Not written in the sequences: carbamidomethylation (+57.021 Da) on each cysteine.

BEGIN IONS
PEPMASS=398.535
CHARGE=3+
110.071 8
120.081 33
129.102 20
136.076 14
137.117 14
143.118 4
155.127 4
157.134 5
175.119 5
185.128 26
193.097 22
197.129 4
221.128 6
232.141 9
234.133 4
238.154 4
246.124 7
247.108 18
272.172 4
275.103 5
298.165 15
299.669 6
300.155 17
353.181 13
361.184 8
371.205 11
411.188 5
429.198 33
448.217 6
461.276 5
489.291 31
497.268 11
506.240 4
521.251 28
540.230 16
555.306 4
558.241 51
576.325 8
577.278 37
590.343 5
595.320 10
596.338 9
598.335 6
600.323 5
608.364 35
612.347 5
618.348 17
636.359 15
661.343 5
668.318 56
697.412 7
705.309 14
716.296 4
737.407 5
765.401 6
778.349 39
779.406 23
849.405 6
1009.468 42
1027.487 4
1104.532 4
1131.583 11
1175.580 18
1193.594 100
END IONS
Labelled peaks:
- y1 +R[Label:13C(6)15N(4)], 185.128
- y2 +D, 300.155
- y3 +E, 429.198
- y4 +E, 558.241
- y5 +F, 705.309
- b2 +AR[Label:13C(6)15N(4)], 238.154
- b3 +D, 353.181
- b4 +K[Label:13C(6)15N(2)], 489.291
- b5 +F, 636.359
- b6 +E, 765.401
- b8 +ED, 1009.468
- y3-H2O, 411.188
- y4-H2O, 540.230
- b2-NH3, 221.128
- b5-H2O, 618.348
- a5, 608.364
- a6, 737.407
- prec, 1193.594
- imm. F, 120.081
First choice: AR[Label:13C(6)15N(4)]DK[Label:13C(6)15N(2)]FEEDR[Label:13C(6)15N(4)]
Assignment confidence: high, 99%
Other contenders: nothing close
Mods: a heavy SILAC label on R2, a heavy SILAC label on K4 and a heavy SILAC label on R9 | Chemical formula: C30[13C]18H76N6[15N]10O18 | Monoisotopic mass: 1192.5831 Da | From protein: Acetyl-CoA carboxylase 1 (ACACA, Q13085) | Location: 1360-1368

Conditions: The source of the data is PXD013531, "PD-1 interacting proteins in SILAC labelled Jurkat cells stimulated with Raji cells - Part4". Sample from Homo sapiens. Experimental condition: strain: Jurkat T cells with heavy-labelled Raji B cells; material: PD-1-OST affinity-purified complexes from cell lysate; extract: Strep-Tactin affinity purification. Digested with trypsin. Instrument = Orbitrap Fusion Lumos. The peak lists were processed by MaxQuant, which moves fragments of known charge to their 1+ m/z.